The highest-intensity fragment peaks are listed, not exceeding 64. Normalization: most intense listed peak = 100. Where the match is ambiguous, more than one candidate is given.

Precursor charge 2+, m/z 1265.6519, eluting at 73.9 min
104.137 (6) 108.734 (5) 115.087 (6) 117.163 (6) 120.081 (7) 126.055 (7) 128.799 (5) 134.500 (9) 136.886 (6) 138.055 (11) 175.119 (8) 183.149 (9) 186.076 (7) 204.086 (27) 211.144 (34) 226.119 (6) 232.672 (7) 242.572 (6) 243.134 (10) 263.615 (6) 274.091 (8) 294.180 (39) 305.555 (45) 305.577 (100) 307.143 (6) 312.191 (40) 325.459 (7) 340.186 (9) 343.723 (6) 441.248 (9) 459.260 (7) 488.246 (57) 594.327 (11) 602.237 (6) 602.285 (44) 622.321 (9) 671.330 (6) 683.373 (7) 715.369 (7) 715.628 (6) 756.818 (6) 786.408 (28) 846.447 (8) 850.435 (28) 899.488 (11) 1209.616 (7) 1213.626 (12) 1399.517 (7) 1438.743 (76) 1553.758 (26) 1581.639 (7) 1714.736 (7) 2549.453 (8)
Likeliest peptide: IEPLTFYLDPQWQLALNPSER
Confidence: secure
Formula: C118H176N28O34 | Calculated monoisotopic mass: 2529.2904 Da | Precursor error: -0.4 ppm | Share of listed intensity explained: 49% | Backbone bonds with an ion: 11 of 20 | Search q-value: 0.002 | Taxon: Mus musculus | Residues the ladder does not order: I1-E2, L4-L8, P10-Q11, W12-Q13, P18-E20
Matched peaks: 120.081: Imm-F; 175.119: y1; 183.149: int PL-CO; 211.144: int PL; 226.119: int PQ; 243.134: b2; 312.191: a3; 340.186: b3; 459.260: int PLTF; 488.246: y4; 602.285: y5; 622.321: int PLTFY; 683.373: b6-H2O; 715.369: y6; 786.408: y7; 846.447: b7-H2O; 899.488: y8; 1213.626: y10; 1438.743: y12; 1553.758: y13

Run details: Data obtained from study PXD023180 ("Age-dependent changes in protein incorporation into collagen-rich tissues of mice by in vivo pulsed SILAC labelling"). The sample is from Mus musculus. Recorded for this sample: treatment: pulsed SILAC heavy lysine diet. Peptides were generated by digestion with trypsin. The technique used to fragment the peptides was HCD.